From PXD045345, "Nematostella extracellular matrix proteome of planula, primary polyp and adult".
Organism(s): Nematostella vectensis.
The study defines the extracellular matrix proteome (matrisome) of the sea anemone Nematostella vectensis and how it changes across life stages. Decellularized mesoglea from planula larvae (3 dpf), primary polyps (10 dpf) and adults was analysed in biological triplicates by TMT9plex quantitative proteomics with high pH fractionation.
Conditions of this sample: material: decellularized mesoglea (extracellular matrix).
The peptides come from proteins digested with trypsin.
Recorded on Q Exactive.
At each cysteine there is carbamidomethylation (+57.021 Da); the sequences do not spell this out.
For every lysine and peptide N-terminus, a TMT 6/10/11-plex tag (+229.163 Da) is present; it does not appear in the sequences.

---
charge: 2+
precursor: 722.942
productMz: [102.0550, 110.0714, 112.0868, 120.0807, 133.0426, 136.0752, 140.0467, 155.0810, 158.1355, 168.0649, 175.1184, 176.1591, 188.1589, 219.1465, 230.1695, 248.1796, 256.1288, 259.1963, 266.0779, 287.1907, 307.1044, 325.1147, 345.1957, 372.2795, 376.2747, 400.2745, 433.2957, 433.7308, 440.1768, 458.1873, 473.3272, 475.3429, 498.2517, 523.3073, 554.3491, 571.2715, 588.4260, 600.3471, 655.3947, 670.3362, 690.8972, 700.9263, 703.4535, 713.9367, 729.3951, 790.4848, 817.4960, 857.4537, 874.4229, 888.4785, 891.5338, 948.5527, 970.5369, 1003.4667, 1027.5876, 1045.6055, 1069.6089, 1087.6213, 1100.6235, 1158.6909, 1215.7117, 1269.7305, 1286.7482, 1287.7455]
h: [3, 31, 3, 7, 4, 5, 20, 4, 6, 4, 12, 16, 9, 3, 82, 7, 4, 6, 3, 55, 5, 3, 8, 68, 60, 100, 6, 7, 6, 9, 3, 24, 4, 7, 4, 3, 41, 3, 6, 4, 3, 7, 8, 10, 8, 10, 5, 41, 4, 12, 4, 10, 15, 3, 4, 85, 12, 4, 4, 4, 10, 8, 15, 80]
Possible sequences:
- GLPGTSDIVK - 99%
Modified residues: only the fixed ones
Chemical formula: C59[13C]8H115N13[15N]2O19
Calculated monoisotopic mass: 1443.8703 Da
Cleavages seen: 9 of 9
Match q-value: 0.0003
From protein: Uncharacterized protein (NEMVEDRAFT_v1g240898, A7RV51)
Taxon: Nematostella vectensis
Precursor neutral mass: 1443.869 Da
Order not shown by the fragments: none
Peak assignments: 376.2747 = y1; 475.3429 = y2; 588.4260 = y3; 703.4535 = y4; 790.4848 = y5; 891.5338 = y6; 948.5527 = y7; 1045.6055 = y8; 523.3073 = y8²⁺; 1158.6909 = y9; 287.1907 = b1; 400.2745 = b2; 554.3491 = b4; 655.3947 = b5; 857.4537 = b7; 970.5369 = b8; 1069.6089 = b9; 1027.5876 = y8-H2O; 259.1963 = a1; 372.2795 = a2; 713.9367 = precursor-H2O²⁺; 155.0810 = int. PG; 256.1288 = int. PGT; 458.1873 = int. PGTSD; 571.2715 = int. PGTSDI; 230.1695 = intact tag